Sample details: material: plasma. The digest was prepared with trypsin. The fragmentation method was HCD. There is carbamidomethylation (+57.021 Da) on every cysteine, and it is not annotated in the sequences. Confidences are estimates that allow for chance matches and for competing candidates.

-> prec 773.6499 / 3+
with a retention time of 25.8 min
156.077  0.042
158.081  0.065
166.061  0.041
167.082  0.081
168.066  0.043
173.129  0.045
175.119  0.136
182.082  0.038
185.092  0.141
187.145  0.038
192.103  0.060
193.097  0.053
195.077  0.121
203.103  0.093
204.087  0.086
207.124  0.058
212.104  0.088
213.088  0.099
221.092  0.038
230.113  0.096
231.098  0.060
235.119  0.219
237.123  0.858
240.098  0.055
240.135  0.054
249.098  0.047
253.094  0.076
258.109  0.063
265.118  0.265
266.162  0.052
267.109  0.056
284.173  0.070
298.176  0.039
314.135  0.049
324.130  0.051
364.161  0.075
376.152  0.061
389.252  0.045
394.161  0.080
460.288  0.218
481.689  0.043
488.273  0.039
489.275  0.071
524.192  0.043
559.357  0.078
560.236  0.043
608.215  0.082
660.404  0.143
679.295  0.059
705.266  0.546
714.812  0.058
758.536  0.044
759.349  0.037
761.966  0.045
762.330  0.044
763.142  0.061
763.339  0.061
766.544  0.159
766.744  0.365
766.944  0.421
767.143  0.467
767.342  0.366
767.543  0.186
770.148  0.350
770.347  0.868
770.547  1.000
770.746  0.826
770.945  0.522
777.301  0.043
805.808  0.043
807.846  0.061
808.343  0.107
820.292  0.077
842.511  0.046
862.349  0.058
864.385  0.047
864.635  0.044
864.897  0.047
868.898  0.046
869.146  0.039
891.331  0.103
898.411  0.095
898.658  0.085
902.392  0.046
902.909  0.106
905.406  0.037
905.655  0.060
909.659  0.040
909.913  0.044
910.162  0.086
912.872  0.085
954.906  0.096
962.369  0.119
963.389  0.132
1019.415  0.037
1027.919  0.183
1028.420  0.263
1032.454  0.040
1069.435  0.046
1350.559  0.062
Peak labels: 182.08 [y1 +Y]; 608.22 [y4 +HEC]; 705.27 [y5 +P]; 820.29 [y6 +D]; 891.33 [y7 +A]; 962.37 [y8 +A]; 481.69 [y8^2]; 805.81 [y13^2]; 862.35 [y14^2 +L]; 912.87 [y15^2 +T]; 963.39 [y16^2 +T]; 1027.92 [y17^2 +E]; 265.12 [b2 +TY]; 394.16 [b3 +E]; 679.30 [b11^2]; 714.81 [b12^2 +A]; 807.85 [b14^2 +AD]; 1069.44 [b18^2]; 376.15 [b3-H2O]; 237.12 [a2]; 258.11 [internal-AAD]; 364.16 [internal-PHE]; 524.19 [internal-PHEC]; 808.34 [b14^2 M+1]; 1028.42 [y17^2 M+1]
Rank 1: TYETTLEKCCAAADPHECY
Reliability: very high, 99%
PTMs: only the fixed ones | Theoretical neutral mass: 2317.9290 Da | Precursor error: -0.5 ppm | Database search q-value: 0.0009 | Peptide ends: one end was not made by the enzyme